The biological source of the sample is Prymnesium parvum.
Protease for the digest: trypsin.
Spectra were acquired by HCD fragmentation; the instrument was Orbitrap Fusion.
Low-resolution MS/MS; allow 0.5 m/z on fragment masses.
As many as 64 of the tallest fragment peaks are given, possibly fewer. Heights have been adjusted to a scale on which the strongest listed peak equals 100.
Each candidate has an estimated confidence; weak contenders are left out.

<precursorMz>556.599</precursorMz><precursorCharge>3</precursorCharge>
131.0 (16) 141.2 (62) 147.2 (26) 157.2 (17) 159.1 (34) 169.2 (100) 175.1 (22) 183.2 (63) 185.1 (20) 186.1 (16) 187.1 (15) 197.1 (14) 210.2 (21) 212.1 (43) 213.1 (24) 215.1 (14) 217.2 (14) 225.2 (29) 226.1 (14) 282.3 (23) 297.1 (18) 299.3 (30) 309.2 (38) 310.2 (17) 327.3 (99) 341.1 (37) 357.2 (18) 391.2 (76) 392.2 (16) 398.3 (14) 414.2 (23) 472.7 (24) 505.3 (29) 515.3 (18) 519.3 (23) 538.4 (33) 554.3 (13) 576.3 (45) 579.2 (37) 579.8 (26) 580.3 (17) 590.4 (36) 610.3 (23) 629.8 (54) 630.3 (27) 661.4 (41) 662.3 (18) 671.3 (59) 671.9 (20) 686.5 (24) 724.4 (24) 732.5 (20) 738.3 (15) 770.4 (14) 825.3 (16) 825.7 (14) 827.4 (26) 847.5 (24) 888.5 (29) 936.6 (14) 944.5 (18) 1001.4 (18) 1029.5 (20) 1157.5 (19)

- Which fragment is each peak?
  175.1  y1 +R
505.3  y4 +AC[Carbamidomethyl]V
576.3  y5 +A
357.2  y6^2+ +H
827.4  y8 +GG
1029.5  y10 +SD
515.3  y10^2+
1157.5  y12 +GA
579.2  y12^2+
629.8  y13^2+ +T
686.5  y14^2+ +L
297.1  b4
157.2  y1-18
738.3  b17-18^2+
770.4  y7 or y16^2+

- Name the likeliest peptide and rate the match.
  GAPALTGASDGGHAAC[Carbamidomethyl]VR (secure)

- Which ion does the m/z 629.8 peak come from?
  m/z 629.8: y13^2+, the last 13 residues (TGASDGGHAACVR), charge 2+.

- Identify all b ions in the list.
  b4.

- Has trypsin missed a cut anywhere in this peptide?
  None.